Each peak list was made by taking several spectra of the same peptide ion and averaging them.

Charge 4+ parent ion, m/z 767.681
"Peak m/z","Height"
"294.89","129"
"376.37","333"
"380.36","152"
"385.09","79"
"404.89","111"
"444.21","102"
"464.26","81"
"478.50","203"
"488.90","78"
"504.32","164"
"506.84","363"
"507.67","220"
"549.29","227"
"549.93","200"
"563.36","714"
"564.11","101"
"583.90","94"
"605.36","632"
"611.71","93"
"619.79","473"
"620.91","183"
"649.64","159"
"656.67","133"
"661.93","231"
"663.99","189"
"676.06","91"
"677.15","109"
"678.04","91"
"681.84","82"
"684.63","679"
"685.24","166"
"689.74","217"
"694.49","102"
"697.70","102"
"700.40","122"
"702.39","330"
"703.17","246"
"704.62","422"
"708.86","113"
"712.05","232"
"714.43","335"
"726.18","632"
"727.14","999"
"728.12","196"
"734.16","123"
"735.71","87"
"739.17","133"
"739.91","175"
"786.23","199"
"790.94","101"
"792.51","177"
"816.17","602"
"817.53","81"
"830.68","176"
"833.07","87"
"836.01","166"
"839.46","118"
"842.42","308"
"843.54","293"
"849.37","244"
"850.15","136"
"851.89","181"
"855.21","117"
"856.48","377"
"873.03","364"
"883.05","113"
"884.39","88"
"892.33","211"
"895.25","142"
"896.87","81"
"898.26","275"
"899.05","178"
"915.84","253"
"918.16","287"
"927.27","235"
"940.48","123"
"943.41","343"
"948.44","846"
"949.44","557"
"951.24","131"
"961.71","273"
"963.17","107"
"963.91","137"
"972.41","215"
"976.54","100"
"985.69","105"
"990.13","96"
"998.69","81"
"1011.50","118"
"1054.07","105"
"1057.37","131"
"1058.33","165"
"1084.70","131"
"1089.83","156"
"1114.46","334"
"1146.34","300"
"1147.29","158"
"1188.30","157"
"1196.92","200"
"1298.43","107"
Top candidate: [+229.1629]-VIHDNFGIIEGLMTTVHAITATQK[+229.1629], 0.99
Modified residues: a TMT 6/10/11-plex tag on the N-terminus and a TMT 6/10/11-plex tag on K24; Matched intensity: 30%; Bond coverage: 15 of 23; Species: Zea mays; Residues the ladder does not order: V1-D4, G11-V16
Explained peaks: y1 at 376.37; b5²⁺ at 404.89; b6²⁺ at 478.50; y2 at 504.32; b7²⁺ at 506.84; b8²⁺ at 563.36; y3 at 605.36; b9²⁺ at 619.79; b10²⁺ at 684.63; b4 at 694.49; b18³⁺ at 727.14; y15²⁺ at 915.84; y7 at 961.71; y16²⁺ at 972.41; b16²⁺ at 985.69; b17²⁺ at 1054.07; y18²⁺ at 1057.37; b18²⁺ at 1089.83; b19²⁺ at 1146.34; b20²⁺ at 1196.92

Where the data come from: Taxonomy: Zea mays. The experiment used CID for fragmentation. Fragment tolerance: 0.5 m/z.